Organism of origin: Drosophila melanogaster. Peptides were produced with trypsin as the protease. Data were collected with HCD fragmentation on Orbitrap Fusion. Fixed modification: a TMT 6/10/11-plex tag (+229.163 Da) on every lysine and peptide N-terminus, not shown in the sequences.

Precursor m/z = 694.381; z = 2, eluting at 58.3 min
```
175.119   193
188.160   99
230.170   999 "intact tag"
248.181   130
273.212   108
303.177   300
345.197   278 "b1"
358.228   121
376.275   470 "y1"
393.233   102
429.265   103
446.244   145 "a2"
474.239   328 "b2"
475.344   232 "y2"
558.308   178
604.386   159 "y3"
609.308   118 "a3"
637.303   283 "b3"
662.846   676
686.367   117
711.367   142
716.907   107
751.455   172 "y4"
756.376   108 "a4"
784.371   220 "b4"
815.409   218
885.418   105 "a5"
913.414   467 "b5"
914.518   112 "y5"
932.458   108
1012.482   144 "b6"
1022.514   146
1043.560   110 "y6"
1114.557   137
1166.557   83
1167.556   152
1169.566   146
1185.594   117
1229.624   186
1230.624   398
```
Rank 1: DEYFEVK (confidence 0.99)
Mods: only the fixed ones; Molecular formula: C59[13C]8H100N10[15N]2O19; Calculated monoisotopic mass: 1386.7437 Da; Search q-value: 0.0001; From protein: LD01937p (Dmel\CG12567, Q7PLS1); Order not shown by the fragments: none